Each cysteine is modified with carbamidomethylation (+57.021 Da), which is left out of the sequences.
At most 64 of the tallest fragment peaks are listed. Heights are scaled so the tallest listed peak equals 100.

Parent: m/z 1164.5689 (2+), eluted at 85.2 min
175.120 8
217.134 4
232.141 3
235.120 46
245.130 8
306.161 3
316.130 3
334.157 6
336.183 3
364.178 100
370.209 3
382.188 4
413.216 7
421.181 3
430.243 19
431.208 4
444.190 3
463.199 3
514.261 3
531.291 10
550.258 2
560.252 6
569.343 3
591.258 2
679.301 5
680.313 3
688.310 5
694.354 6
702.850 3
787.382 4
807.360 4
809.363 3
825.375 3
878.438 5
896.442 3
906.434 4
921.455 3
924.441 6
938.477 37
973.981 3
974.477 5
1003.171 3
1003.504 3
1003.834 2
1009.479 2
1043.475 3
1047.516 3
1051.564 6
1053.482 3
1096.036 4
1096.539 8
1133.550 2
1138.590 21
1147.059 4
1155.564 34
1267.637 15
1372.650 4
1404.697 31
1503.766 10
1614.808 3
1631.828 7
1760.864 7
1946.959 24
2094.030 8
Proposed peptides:
1) HPFWEQVHESLPFYTPTGR | likely
2) HPFWEQVHESIPFYTPTGR | unlikely
Precursor neutral mass: 2327.123 Da
Explained peaks, taking the likeliest candidate:
175.120 8 y1
217.134 4 int. PF-CO
232.141 3 y2
235.120 46 b2
245.130 8 int. PF
306.161 3 int. FW-CO
316.130 3 int. WE
334.157 6 int. FW
336.183 3 ?
364.178 100 b3-H2O
370.209 3 ?
382.188 4 b3
413.216 7 y4-NH3
421.181 3 ?
430.243 19 y4
431.208 4 int. PFW
444.190 3 int. WEQ
463.199 3 int. FWE
514.261 3 y5-NH3
531.291 10 y5
550.258 2 b4-H2O
560.252 6 int. PFWE
569.343 3 ?
591.258 2 int. FWEQ
679.301 5 b5-H2O
680.313 3 ?
688.310 5 int. PFWEQ
694.354 6 y6
702.850 3 y12++
787.382 4 int. PFWEQV
807.360 4 b6-H2O
809.363 3 ?
825.375 3 b6
878.438 5 ?
896.442 3 a7
906.434 4 b7-H2O
921.455 3 y8-NH3
924.441 6 b7
938.477 37 y8
973.981 3 y16++
974.477 5 y16++ M+1
1003.171 3 ?
1003.504 3 ?
1003.834 2 ?
1009.479 2 ?
1043.475 3 ?
1047.516 3 y17++
1051.564 6 y9
1053.482 3 ?
1096.036 4 y18++
1096.539 8 y18++ M+1
1133.550 2 ?
1138.590 21 y10
1147.059 4 ?
1155.564 34 precursor-H2O++
1267.637 15 y11
1372.650 4 b11-H2O
1404.697 31 y12
1503.766 10 y13
1614.808 3 y14-NH3
1631.828 7 y14
1760.864 7 y15
1946.959 24 y16
2094.030 8 y17

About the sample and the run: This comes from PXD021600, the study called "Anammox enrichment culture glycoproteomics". The study's record names Candidatus Kuenenia stuttgartensis and Candidatus Brocadia sapporoensis. Sample details: material: enrichment culture biomass. Cleaved with trypsin. Acquisition details: instrument Q Exactive, fragmentation HCD.